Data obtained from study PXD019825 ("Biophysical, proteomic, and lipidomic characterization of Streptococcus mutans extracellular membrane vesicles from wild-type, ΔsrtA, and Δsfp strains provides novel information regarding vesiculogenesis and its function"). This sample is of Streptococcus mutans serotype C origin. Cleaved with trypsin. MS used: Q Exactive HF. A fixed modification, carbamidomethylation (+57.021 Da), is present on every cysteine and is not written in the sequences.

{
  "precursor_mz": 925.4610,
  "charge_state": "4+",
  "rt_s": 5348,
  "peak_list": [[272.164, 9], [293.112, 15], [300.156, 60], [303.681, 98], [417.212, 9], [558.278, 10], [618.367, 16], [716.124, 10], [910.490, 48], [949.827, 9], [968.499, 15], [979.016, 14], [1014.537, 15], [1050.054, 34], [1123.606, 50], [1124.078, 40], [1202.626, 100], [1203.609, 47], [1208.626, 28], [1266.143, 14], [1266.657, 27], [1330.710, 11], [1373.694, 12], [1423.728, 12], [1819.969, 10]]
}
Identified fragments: 272.16: a3; 293.11: YE internal; 300.16: b3; 618.37: PGVVHK internal; 910.49: y16^2; 968.50: y8; 979.02: y17^2; 1014.54: y18^2; 1050.05: y19^2; 1123.61: y20^2; 1202.63: y10; 1208.63: y22^2; 1266.14: y23^2; 1330.71: y11; 1423.73: y26^2; 1819.97: y16
Top candidate: ADLYENFTDVDGIFAAHPGVVHKPHSISELTYR
Reliability: 90%
PTMs: none | Monoisotopic mass: 3697.8165 Da | Precursor mass error: -0.4 ppm | Explained intensity: 63% | Backbone bonds with an ion: 12 of 32 | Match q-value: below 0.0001 | Taxon: Streptococcus mutans | Neutral mass: 3697.815 Da | Residues the ladder does not order: A1-L3, Y4-F7, T8-V10, G12-I13, P18-H22, P24-H25, S26-R33